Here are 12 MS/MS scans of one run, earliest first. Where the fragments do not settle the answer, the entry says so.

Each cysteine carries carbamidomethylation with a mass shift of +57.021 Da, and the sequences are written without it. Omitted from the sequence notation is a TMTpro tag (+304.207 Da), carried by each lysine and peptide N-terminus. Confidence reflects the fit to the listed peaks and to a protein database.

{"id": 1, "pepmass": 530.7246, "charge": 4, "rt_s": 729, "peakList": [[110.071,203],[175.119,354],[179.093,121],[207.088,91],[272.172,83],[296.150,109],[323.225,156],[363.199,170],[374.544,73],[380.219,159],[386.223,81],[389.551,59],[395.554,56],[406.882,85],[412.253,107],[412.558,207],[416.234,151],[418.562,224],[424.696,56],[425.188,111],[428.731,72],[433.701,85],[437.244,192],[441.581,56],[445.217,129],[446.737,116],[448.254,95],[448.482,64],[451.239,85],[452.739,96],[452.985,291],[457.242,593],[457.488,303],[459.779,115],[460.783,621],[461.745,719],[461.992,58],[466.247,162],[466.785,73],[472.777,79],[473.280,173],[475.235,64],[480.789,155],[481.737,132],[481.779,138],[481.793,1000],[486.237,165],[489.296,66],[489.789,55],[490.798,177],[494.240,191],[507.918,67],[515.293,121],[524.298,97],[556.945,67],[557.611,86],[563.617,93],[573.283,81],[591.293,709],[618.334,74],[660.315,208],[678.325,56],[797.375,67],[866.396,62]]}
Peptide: none found

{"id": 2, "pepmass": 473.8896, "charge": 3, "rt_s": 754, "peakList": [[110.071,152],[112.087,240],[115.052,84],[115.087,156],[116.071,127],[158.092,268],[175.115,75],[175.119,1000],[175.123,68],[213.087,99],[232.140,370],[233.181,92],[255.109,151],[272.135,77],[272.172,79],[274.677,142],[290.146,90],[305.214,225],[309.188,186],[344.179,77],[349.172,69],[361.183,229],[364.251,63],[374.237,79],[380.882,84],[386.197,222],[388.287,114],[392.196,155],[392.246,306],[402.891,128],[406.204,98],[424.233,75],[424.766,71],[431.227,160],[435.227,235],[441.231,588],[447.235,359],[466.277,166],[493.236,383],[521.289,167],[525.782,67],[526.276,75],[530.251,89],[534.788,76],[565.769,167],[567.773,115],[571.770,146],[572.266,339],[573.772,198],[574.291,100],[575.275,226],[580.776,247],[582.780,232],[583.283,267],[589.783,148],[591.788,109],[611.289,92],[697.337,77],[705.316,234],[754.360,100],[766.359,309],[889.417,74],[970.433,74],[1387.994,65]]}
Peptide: SRS[Phospho]PDSSGSR
Certainty: 85%
Elemental formula: C46[13C]7H92N17[15N]2O24P
Peak labels: 112.087 (immonium R-NH3); 158.092 (y1-NH3); 175.119 (y1); 274.677 (b2(2+)); 305.214 (cleaved tag); 309.188 (b3-H3PO4(2+)); 349.172 (b3-H2O(2+)); 364.251 (a1); 392.246 (b1); 406.204 (y4); 441.231 (precursor-H3PO4(3+)); 493.236 (y5); 574.291 (b9-H3PO4(2+)); 697.337 (b3-H2O); 705.316 (y7)

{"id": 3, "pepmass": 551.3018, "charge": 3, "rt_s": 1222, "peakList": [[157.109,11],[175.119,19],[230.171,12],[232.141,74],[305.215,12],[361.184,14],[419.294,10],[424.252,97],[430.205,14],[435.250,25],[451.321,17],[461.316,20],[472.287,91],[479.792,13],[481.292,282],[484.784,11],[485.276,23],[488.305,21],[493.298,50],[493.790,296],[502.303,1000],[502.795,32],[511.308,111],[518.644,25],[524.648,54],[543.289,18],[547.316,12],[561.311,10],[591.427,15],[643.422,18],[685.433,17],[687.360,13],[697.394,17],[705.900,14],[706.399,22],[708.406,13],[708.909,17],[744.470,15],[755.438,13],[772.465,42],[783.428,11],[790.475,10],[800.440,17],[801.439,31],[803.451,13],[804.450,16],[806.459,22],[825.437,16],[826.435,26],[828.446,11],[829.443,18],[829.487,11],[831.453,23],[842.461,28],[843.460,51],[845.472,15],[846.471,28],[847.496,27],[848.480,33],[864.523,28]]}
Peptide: LGAPGFAWEPFR
Certainty: 35%
Peak labels: 157.109 (y1-H2O); 175.119 (y1); 305.215 (cleaved tag); 643.422 (b4); 829.487 (b6-H2O); 847.496 (b6)

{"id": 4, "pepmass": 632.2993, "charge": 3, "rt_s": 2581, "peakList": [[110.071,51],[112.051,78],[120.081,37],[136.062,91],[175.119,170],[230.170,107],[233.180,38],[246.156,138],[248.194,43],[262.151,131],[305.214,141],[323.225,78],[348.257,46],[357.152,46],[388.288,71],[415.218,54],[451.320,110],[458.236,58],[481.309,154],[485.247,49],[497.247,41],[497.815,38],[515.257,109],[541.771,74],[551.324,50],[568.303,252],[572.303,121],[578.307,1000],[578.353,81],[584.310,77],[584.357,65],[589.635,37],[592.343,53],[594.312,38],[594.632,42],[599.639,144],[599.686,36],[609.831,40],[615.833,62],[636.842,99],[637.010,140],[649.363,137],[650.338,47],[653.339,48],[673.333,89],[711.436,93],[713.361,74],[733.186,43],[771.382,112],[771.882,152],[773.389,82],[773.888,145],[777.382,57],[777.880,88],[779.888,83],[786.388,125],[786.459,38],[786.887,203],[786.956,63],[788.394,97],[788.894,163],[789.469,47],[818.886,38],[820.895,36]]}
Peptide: no peptide assigned

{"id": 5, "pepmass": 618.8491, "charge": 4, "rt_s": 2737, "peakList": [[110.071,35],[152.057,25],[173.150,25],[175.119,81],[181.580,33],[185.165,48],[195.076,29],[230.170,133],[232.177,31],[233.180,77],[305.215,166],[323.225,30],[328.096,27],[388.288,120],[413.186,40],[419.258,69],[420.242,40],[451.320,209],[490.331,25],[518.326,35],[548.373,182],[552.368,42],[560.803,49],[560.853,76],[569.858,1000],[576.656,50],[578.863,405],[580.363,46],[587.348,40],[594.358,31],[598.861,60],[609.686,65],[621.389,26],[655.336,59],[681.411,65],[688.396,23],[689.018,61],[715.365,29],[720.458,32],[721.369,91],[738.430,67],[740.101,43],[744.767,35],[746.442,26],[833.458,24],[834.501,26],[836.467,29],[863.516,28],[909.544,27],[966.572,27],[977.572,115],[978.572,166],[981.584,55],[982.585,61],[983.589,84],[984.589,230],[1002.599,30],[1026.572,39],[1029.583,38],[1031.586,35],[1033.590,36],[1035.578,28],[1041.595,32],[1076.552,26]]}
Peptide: DKEGKETGS[Phospho]PK
Certainty: 30%
Peak labels: 305.215 (cleaved tag); 420.242 (b1); 451.320 (y1); 548.373 (y2); 594.358 (precursor-H3PO4(4+)); 715.365 (y3); 981.584 (b3); 982.585 (b3 iso1)

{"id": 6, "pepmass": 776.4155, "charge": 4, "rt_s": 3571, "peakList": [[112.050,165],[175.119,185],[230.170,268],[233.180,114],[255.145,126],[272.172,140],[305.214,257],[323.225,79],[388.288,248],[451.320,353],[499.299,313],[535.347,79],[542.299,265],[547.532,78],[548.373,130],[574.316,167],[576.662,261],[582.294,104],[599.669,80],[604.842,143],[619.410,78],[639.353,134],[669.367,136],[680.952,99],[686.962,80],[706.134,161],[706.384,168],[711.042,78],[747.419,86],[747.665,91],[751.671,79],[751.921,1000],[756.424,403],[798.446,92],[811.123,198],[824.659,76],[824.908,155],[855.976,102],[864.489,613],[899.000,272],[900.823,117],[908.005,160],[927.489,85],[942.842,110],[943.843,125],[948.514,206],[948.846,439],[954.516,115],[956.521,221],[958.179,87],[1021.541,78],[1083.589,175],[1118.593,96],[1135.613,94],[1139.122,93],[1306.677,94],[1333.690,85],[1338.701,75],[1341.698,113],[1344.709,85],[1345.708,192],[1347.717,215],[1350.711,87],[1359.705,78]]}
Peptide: unknown

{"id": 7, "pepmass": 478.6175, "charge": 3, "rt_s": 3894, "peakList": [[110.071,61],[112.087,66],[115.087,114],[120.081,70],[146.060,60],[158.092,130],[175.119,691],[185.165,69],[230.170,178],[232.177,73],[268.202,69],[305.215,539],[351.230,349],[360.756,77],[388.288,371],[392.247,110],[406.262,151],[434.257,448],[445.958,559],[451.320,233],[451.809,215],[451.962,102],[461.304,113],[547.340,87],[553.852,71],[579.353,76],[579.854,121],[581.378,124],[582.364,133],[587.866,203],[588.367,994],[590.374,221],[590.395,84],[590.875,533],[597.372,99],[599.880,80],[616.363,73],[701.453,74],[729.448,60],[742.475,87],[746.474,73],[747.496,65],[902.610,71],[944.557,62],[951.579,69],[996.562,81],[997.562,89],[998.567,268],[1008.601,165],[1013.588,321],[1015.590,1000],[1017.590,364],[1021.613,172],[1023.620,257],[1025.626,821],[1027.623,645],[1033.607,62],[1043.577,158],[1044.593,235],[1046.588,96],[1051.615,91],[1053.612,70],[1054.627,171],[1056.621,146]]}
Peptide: no reliable match

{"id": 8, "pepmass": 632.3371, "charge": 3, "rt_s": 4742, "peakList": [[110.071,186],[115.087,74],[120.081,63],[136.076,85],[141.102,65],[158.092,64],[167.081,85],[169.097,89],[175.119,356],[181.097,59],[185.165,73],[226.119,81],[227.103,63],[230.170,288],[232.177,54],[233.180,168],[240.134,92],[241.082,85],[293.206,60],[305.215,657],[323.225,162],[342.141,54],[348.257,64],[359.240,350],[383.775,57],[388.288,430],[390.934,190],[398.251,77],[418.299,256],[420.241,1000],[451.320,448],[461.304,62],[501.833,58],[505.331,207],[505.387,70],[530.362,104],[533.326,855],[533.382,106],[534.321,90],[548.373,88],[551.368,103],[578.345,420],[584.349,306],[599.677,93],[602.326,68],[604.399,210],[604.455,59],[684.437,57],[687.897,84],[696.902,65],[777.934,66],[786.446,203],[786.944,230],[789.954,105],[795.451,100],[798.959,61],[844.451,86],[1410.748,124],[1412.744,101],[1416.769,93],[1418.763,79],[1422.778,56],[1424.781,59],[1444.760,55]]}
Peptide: unknown

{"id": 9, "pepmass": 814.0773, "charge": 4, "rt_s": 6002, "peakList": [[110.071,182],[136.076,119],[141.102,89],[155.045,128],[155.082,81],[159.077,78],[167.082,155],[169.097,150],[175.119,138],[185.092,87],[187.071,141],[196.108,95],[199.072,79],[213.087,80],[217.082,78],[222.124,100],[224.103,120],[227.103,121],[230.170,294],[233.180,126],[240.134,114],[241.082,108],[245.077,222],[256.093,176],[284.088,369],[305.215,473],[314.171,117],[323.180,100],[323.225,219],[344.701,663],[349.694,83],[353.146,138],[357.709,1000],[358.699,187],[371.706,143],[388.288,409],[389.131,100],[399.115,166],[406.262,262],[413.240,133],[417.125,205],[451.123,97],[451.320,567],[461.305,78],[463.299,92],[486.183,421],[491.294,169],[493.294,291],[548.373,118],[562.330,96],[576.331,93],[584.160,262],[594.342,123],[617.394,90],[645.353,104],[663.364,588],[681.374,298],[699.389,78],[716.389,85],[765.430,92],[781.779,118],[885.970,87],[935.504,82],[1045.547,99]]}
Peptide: unidentified

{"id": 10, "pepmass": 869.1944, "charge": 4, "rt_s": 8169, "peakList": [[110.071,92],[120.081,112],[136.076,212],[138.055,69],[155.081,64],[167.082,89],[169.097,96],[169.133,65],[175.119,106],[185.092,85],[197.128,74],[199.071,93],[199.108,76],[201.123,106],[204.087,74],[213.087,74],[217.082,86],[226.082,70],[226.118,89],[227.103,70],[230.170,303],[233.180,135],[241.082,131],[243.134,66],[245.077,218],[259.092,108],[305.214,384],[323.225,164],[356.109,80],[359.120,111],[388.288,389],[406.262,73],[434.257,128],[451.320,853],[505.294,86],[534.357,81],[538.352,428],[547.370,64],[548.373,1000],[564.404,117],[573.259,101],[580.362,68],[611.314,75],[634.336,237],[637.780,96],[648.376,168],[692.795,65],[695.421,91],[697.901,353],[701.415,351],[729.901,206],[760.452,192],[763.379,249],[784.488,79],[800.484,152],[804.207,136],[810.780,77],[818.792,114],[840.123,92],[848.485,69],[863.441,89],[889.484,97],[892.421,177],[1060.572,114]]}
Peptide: no peptide assigned

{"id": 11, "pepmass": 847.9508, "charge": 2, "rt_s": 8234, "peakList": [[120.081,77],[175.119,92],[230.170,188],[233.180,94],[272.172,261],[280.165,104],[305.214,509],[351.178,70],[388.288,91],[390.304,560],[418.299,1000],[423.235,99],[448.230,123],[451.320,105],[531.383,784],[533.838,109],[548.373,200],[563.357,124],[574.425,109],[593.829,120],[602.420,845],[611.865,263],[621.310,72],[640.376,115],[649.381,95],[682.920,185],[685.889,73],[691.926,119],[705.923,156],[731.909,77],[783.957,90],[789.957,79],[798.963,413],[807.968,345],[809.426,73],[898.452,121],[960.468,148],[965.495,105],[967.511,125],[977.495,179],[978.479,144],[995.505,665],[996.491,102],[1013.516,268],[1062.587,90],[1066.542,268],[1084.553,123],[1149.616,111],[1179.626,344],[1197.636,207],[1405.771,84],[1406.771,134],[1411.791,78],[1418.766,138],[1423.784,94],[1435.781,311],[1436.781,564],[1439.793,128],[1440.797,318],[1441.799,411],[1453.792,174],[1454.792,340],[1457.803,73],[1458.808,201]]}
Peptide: none found

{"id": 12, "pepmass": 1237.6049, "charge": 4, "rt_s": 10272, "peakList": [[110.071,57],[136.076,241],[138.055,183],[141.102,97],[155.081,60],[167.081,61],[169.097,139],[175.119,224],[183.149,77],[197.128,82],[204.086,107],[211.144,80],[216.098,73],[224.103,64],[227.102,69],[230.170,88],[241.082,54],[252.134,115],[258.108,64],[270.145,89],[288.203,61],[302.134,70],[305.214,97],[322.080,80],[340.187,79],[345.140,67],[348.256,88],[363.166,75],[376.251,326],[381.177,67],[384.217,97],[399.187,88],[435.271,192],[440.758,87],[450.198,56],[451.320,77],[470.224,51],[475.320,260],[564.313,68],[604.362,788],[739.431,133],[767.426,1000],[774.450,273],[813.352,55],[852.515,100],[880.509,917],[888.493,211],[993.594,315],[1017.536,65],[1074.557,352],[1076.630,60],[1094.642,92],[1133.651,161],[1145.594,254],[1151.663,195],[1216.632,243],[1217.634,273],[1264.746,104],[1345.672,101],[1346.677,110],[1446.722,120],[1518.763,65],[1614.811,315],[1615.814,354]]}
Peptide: unknown

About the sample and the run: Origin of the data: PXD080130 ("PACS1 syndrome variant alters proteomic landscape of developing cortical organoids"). Taxonomy: Homo sapiens. Sample details: material: cortical organoids. Proteins were subjected to digestion with trypsin. Instrument = Orbitrap Fusion Lumos; fragmentation = HCD.